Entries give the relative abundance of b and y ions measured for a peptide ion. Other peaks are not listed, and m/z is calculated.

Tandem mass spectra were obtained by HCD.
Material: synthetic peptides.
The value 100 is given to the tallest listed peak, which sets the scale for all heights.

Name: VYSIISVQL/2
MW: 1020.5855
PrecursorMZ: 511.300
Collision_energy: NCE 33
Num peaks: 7
132.102 100 y1
260.160 40 y2
263.139 32 b2
350.171 33 b3
463.255 28 b4
576.339 15 b5
663.371 15 b6

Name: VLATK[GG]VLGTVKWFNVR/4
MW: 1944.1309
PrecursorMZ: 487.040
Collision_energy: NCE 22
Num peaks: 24
213.160 24 b2
284.197 3 b3
314.195 2 b5++
363.729 5 b6++
407.236 3 y10+++
420.271 6 b7++
425.240 9 y6++
474.774 2 y7++
499.306 1 b9++
520.972 3 y12+++
525.298 5 y8++
535.299 3 y4
553.809 84 y9++
554.654 14 y13+++
578.333 100 y14+++
610.351 49 y10++
616.028 24 y15+++
627.382 10 b5
659.885 12 y11++
721.378 6 y5
726.451 15 b6
780.954 4 y12++
831.478 1 y13++
849.473 2 y6

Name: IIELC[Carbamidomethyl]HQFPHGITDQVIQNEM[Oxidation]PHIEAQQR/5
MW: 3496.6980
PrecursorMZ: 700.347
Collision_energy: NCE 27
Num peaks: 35
175.119 3 y1
227.175 6 b2
303.178 1 y2
356.218 3 b3
431.236 2 y3
441.233 4 y7++
489.759 12 y8++
499.569 3 y12+++
502.273 6 y4
537.263 8 y13+++
554.608 1 b14+++
563.277 6 y9++
597.294 6 b15+++
627.798 9 y10++
631.316 12 y5
638.319 2 b10++
666.830 4 b11++
684.820 41 y11++
723.372 8 b12++
744.400 7 y6
748.849 55 y12++
766.392 3 b6
773.895 14 b13++
805.391 42 y13++
831.409 35 b14++
854.925 3 y14++
881.459 13 y7
894.450 4 b7
895.438 100 b15++
944.972 61 b16++
978.512 20 y8
1001.514 5 b17++
1041.519 5 b8
1125.547 1 y9
1275.630 2 b10

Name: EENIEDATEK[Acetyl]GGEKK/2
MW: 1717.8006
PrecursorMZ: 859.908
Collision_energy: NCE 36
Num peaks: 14
147.113 8 y1
259.092 66 b2
275.208 13 y2
373.135 67 b3
461.272 11 y4
486.219 8 b4
518.293 59 y5
688.399 53 y6
817.441 8 y7
918.489 44 y8
989.526 69 y9
1104.553 76 y10
1233.596 100 y11
1346.680 23 y12

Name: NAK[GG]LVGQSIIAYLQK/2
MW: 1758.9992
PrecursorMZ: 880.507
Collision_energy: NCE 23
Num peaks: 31
147.113 5 y1
186.087 2 b2
275.171 14 y2
388.255 27 y3
428.225 53 b3
541.309 48 b4
551.319 23 y4
605.351 3 b11++
622.356 34 y5
640.378 75 b5
686.883 3 b12++
697.399 10 b6
735.440 19 y6
743.425 2 b13++
787.967 51 y13++
807.454 4 b14++
823.485 31 y14++
825.458 14 b7
848.524 9 y7
912.490 5 b8
935.556 22 y8
1025.574 10 b9
1063.615 13 y9
1120.636 100 y10
1138.658 19 b10
1209.695 14 b11
1219.704 57 y11
1332.789 42 y12
1372.758 14 b12
1485.842 6 b13
1613.901 2 b14